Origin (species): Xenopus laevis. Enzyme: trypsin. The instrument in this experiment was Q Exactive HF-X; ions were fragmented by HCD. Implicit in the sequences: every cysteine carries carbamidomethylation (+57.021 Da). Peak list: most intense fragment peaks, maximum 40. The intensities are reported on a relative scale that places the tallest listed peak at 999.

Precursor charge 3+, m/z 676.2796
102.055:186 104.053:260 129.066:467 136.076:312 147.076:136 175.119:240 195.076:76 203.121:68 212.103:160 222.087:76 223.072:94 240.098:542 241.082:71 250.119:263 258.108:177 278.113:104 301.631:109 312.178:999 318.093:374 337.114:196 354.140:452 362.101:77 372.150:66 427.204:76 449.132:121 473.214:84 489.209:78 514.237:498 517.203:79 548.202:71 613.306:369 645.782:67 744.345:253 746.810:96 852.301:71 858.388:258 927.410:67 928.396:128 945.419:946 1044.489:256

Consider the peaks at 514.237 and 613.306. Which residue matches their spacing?
gap=99.069; residue=valine (V); residue mass=99.068

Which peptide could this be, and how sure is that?
1) EQNYSDDMVSNMVSDHR	confident

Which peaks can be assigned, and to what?
102.055 (a1), 104.053 (imm M), 136.076 (imm Y), 175.119 (y1), 240.098 (b2-18), 241.082 (b2-17), 250.119 (int. NY-28), 258.108 (b2), 278.113 (int. NY), 312.178 (y2), 318.093 (int. SDD), 354.140 (b3-18), 362.101 (int. DDM), 372.150 (b3), 427.204 (y3), 449.132 (int. SDDM), 473.214 (y8^2+), 514.237 (y4), 517.203 (b4-18), 613.306 (y5), 645.782 (y11^2+), 744.345 (y6), 746.810 (y13^2+), 852.301 (b7), 858.388 (y7), 927.410 (y8-18), 928.396 (y8-17), 945.419 (y8), 1044.489 (y9)